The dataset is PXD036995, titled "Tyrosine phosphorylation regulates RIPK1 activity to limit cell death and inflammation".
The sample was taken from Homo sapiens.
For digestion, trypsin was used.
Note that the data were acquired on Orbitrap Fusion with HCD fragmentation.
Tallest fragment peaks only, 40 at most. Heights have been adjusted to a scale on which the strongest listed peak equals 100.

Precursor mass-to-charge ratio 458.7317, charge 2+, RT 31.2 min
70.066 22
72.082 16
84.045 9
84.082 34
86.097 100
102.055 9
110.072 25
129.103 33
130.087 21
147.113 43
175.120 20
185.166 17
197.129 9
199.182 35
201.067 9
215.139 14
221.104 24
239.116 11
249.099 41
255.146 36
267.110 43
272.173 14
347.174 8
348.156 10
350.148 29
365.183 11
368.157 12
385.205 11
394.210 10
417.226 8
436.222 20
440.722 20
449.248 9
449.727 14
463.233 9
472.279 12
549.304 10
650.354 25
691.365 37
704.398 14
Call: EHTLAW[Dioxidation]K (90%)
Molecular formula: C41H61N11O13; Mass error: +4.2 ppm; Share of listed intensity explained: 66%; Bond coverage: 6 of 6; From protein: Trifunctional purine biosynthetic protein adenosine-3 (GART, P22102); Residues: 14-20; Protein's organism: Homo sapiens; Precursor neutral mass: 915.449 Da
Fragment annotation: y1 147.113 | y2 365.183 | y3 436.222 | y4 549.304 | y5 650.354 | y6 2+ 394.210 | b2 267.110 | b3 368.157 | y1-H2O 129.103 | y1-NH3 130.087 | y2-H2O 347.174 | y2-NH3 348.156 | y6-H2O 2+ 385.205 | b2-H2O 249.099 | b3-H2O 350.148 | b4-H2O 463.233 | a1 102.055 | a2 239.116 | parent-H2O 2+ 449.727 | internal TL-H2O 197.129 | internal TL 215.139 | E-H2O immonium 84.045 | K-NH3 immonium 84.082 | L/I immonium 86.097 | H immonium 110.072